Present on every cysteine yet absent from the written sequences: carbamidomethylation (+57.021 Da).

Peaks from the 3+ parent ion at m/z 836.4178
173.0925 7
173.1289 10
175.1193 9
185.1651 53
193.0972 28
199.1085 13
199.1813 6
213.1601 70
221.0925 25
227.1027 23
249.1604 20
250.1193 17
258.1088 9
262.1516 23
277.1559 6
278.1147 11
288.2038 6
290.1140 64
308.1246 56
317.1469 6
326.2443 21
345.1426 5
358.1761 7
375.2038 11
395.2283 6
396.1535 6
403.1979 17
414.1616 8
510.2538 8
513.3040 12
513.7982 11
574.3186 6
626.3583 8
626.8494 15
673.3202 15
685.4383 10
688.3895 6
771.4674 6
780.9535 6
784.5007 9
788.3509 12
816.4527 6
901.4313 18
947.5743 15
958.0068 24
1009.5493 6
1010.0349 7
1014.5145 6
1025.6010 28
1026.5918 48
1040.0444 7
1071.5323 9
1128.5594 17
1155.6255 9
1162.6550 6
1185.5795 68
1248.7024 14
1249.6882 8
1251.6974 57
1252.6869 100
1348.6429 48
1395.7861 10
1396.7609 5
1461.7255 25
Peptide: VNSYGTVSTGYTDYDLEQIILR, probability 0.50; PGPYDRPGAGRGYNSIGRGAGFER, probability 0.15; another sequence or form, probability 0.35
Neutral mass: 2506.232 Da
What each peak is, taking the likeliest candidate: 175.12 is y1, 288.20 is y2, 771.47 is y6, 1162.66 is y9

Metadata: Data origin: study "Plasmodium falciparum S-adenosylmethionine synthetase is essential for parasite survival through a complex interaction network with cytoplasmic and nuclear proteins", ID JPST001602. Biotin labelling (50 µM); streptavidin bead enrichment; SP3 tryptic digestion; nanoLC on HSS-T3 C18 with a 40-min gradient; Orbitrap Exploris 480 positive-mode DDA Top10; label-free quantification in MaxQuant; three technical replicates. The sample: organism: Plasmodium falciparum; strain: NF54; extract: streptavidin pull-down of biotinylated proteins; method: nanoLC-MS/MS Orbitrap Exploris 480 DDA positive mode. Peptides were generated by digestion with trypsin. Ions fragmented via HCD.